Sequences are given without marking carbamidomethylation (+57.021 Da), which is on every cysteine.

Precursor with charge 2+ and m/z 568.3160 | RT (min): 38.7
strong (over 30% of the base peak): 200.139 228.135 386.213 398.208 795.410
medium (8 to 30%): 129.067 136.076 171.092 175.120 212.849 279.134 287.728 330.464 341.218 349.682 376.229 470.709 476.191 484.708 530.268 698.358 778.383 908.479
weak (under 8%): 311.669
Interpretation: NLLPPAPGNSR [high]
Chemical formula: C49H82N16O15
Precursor mass error: +2.5 ppm
Share of listed intensity explained: 65%
Measured neutral mass: 1134.617 Da
Stretches of unproven order: N1-L2, P5-A6, P7-S10
Marked peaks: 175.120 = y1 | 200.139 = a2 | 228.135 = b2 | 341.218 = b3 | 349.682 = y7++ | 398.208 = y8++ | 530.268 = y5 | 698.358 = y7 | 778.383 = y8-NH3 | 795.410 = y8

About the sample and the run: The study covers Mus musculus and Rattus norvegicus. Conditions of this sample: genotype: T178B knockdown (shRNA); treatment: affinity purification with anti-PTPRS; method: Q Exactive HF-X, HCD top25. Enzyme used for proteolysis: trypsin.